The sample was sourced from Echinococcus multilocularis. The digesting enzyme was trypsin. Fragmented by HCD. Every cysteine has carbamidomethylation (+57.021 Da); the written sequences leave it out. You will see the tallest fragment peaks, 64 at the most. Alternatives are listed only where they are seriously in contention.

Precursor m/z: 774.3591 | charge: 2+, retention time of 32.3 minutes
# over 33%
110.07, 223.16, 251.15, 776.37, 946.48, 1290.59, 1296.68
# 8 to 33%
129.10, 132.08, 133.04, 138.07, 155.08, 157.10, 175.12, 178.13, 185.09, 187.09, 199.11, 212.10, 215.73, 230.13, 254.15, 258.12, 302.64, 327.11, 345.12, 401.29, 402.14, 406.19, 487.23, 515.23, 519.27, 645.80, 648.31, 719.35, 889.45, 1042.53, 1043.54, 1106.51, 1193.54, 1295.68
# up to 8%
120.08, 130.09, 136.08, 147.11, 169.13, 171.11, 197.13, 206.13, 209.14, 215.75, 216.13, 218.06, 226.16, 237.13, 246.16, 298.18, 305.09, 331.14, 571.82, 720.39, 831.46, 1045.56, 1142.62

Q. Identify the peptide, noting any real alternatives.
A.
1) AWPSCGIGAEICAR (0.99)

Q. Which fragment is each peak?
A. {"133.04": "imm(C(cam))", "175.12": "y1", "230.13": "a2", "246.16": "y2", "258.12": "b2", "305.09": "internal SCG", "327.11": "internal PSC-H2O", "331.14": "internal CGI", "345.12": "internal PSC", "402.14": "internal PSCG", "406.19": "y3", "515.23": "internal PSCGI", "519.27": "y4", "645.80": "y12²⁺", "648.31": "y5", "719.35": "y6", "776.37": "y7", "889.45": "y8", "946.48": "y9", "1106.51": "y10", "1193.54": "y11", "1290.59": "y12"}

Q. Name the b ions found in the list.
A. b2.

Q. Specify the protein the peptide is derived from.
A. Pyruvate dehydrogenase E1 component subunit beta (EmuJ_000956200, A0A068YHS6), residues 294 to 307.

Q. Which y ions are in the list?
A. y1, y2, y3, y4, y5, y6, y7, y8, y9, y10, y11 and y12.